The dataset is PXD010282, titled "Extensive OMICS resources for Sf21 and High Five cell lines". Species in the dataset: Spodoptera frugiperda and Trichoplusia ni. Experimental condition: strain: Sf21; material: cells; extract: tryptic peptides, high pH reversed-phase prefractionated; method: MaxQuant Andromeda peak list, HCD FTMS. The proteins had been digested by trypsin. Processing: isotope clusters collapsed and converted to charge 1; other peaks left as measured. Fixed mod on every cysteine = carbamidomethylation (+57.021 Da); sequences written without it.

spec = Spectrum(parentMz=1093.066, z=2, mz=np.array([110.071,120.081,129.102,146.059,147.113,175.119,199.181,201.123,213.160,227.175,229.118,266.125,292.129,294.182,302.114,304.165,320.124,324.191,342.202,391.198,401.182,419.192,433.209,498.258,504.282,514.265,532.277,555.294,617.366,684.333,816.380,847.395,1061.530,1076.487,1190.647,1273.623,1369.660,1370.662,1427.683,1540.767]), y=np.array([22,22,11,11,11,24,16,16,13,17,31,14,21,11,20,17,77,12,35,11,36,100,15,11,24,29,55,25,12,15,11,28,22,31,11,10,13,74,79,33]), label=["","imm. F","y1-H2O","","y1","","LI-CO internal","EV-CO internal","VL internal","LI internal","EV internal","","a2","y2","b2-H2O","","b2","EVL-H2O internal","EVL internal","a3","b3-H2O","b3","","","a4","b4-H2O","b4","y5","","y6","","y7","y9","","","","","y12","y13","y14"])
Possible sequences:
* W(kyn)EVLIIGPPDTLYEGGFFK, 0.85
* other, 0.15
Formula: C106H153N21O29 | Calculated mass: 2184.1143 Da | Matched intensity: 81% | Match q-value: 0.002 | Neutral mass: 2184.117 Da